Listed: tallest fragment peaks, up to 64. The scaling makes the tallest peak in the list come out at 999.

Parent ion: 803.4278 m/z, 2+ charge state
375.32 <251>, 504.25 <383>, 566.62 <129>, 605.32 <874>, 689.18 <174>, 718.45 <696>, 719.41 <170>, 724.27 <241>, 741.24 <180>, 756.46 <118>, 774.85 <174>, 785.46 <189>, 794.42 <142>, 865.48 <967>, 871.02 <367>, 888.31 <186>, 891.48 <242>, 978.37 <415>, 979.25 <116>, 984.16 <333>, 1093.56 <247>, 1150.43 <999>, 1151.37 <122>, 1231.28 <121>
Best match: VENLGDLFITEISR
Assignment confidence: 99%
Formula: C71H116N18O24 | Calculated monoisotopic mass: 1604.8410 Da | Cleavages seen: 9 of 13 | Neutral mass: 1604.841 Da | Stretches of unproven order: V1-E2, N3-L4, I12-R14
Annotation:
y3: 375.32
y4: 504.25
y5: 605.32
y12²⁺: 689.18
y6: 718.45
y6 iso1: 719.41
b7-NH3: 724.27
b7: 741.24
precursor-H2O²⁺: 794.42
y7: 865.48
b8: 888.31
y8: 978.37
y8 iso1: 979.25
y9: 1093.56
y10: 1150.43
y10 iso1: 1151.37

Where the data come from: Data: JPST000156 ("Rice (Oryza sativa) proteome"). The sample originates from Oryza sativa. Experimental condition: material: undifferentiated cultured cells; extract: tryptic digest. Peptides were generated by digestion with trypsin. The instrument was LTQ Orbitrap. Fragment masses are of low resolution, good to about 0.5 m/z.